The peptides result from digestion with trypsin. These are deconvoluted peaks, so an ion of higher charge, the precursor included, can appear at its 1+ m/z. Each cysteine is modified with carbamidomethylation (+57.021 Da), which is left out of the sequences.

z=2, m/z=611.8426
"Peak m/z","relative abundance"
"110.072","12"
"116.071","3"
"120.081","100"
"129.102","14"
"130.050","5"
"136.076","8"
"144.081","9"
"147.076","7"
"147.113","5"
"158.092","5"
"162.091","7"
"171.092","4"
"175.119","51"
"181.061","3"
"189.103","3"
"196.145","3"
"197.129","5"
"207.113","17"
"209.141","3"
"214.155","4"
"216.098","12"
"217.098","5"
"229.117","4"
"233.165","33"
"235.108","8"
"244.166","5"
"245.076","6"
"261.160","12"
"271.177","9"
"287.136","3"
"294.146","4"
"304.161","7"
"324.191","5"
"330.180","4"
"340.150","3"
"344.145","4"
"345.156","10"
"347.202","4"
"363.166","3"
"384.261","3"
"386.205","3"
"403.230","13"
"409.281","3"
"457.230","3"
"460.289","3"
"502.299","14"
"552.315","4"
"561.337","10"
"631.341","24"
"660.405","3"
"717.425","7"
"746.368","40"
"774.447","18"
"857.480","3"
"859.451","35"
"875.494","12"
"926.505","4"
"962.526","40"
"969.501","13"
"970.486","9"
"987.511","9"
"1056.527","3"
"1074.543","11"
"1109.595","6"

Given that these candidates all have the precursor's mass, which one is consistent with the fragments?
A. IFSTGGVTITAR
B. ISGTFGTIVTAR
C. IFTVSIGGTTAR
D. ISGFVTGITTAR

Candidate A, IFSTGGVTITAR. Matched b and y fragment ions: 11 for A, 5 for B, 5 for C and 4 for D.

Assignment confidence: high, 99%
Interpreted peaks:
| m/z | ion |
|---|---|
| 175.119 | y1 +R |
| 347.202 | y3 +TA |
| 460.289 | y4 +I |
| 561.337 | y5 +T |
| 660.405 | y6 +V |
| 717.425 | y7 +G |
| 774.447 | y8 +G |
| 875.494 | y9 +T |
| 962.526 | y10 +S |
| 1109.595 | y11 +F |
| 261.160 | b2 +IF |
| 158.092 | y1-NH3 |
| 857.480 | y9-H2O |
| 330.180 | b3-H2O |
| 233.165 | a2 |
| 207.113 | internal FS-CO |
| 216.098 | internal TGG |
| 217.098 | internal FS-H2O |
| 235.108 | internal FS |
| 120.081 | immonium F |